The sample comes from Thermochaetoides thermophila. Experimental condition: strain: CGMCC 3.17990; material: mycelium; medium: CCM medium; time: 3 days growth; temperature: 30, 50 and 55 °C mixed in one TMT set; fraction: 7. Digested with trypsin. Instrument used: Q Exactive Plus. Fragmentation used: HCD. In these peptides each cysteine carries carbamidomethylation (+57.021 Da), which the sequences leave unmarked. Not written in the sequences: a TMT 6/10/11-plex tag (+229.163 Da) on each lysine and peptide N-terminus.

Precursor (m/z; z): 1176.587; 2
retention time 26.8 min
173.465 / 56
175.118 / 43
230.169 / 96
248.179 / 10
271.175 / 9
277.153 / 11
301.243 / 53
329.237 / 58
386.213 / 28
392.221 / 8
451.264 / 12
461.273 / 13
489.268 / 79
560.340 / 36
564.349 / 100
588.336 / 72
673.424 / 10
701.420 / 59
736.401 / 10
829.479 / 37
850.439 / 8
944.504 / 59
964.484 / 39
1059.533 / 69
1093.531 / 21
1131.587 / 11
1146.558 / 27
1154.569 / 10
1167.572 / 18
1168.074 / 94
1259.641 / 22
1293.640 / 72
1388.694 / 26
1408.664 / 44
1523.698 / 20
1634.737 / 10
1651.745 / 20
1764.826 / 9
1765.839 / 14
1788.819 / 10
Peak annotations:
mz,ion
175.118,y1 +R
451.264,y3 +YI
564.349,y4 +L
736.401,y6 +GD
850.439,y7 +N
964.484,y8 +N
1093.531,y9 +E
1293.640,y11 +SI
1408.664,y12 +D
1523.698,y13 +D
1651.745,y14 +Q
1764.826,y15 +L
329.237,b1 +V
489.268,b2 +C
588.336,b3 +V
701.420,b4 +L
829.479,b5 +Q
944.504,b6 +D
1059.533,b7 +D
1146.558,b8 +S
1259.641,b9 +I
1388.694,b10 +E
1788.819,b14
271.175,y2-NH3
1634.737,y14-NH3
301.243,a1
461.273,a2
560.340,a3
673.424,a4
1167.572,precursor-H2O²⁺
1168.074,precursor-NH3²⁺
277.153,internal-LY
230.169,tag ion
1765.839,y15 M+1
Proposed peptide: VCVLQDDSIENNGDLYIR
Match confidence: 99%
Elemental formula: C97[13C]4H163N26[15N]O35S | Backbone bonds with an ion: 15 of 17 | Organism: Chaetomium thermophilum | Measured neutral mass: 2351.159 Da | Order not fixed by the main ion series: G13-D14, Y16-I17